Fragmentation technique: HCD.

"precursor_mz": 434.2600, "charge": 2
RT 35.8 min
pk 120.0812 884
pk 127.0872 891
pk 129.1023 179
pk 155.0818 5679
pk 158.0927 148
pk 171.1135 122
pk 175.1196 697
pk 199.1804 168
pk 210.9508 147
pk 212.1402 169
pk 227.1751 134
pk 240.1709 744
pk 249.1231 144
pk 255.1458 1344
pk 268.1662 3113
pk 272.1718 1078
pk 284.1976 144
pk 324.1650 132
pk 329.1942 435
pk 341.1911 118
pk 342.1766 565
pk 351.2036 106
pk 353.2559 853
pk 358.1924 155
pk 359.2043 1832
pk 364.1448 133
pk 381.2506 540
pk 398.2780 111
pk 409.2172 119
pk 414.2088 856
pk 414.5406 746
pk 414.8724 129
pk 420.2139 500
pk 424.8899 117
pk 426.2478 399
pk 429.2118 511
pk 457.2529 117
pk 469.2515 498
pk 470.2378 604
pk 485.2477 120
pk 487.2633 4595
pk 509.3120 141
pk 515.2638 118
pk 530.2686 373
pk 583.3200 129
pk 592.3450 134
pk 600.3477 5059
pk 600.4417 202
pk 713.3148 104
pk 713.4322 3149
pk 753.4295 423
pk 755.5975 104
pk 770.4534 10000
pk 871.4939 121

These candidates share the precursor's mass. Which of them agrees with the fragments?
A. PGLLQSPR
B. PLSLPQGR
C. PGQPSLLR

Candidate A: PGLLQSPR. Matches among the b and y ions: 11 for A, 3 for B and 4 for C.

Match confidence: 90%
Annotation: y1 = 175.1196, y2 = 272.1718, y3 = 359.2043, y4 = 487.2633, y5 = 600.3477, y6 = 713.4322, y7 = 770.4534, b2 = 155.0818, b3 = 268.1662, b4 = 381.2506, b5 = 509.3120, y1-NH3 = 158.0927, y2-NH3 = 255.1458, y3-H2O = 341.1911, y3-NH3 = 342.1766, y4-H2O = 469.2515, y4-NH3 = 470.2378, y5-NH3 = 583.3200, y7-NH3 = 753.4295, a2 = 127.0872, a3 = 240.1709, a4 = 353.2559, int. GL = 171.1135, int. LL-CO = 199.1804, int. LL = 227.1751, int. GLL = 284.1976